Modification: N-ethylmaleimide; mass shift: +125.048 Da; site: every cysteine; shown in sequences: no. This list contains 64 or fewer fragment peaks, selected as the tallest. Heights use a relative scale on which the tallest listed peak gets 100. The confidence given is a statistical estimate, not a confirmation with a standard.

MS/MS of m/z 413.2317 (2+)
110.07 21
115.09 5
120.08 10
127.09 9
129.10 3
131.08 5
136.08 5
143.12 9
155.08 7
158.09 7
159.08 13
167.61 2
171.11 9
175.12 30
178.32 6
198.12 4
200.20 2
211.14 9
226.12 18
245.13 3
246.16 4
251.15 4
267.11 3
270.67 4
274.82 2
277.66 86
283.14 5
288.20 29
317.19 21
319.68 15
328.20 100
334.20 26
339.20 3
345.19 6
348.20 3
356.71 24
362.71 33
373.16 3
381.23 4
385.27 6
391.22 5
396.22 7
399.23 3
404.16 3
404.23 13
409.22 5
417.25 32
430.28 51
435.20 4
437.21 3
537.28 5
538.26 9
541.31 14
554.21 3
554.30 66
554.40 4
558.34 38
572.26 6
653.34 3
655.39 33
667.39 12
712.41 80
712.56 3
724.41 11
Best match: TGLHELR, 0.70; else TGLHEIR, 0.30
Peaks accounted for for the first candidate: 110.07 = imm. H, 131.08 = a2, 143.12 = internal-GL-CO, 158.09 = y1-NH3, 159.08 = b2, 171.11 = internal-GL, 175.12 = y1, 251.15 = internal-LH, 267.11 = internal-HE, 277.66 = y4²⁺, 288.20 = y2, 334.20 = y5²⁺, 362.71 = y6²⁺, 381.23 = a4, 399.23 = y3-H2O, 404.23 = p-H2O²⁺, 409.22 = b4, 417.25 = y3, 437.21 = internal-GLHE, 537.28 = y4-NH3, 538.26 = b5, 554.30 = y4, 667.39 = y5, 724.41 = y6

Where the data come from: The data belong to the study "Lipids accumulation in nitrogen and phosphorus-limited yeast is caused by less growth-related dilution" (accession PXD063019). The study's record names Yarrowia lipolytica and Rhodotorula toruloides. The sample: strain: IFO0880; material: cells; method: label-free data-dependent acquisition, Orbitrap Fusion Lumos. Proteins were proteolysed with trypsin. For these spectra the fragmentation method was HCD.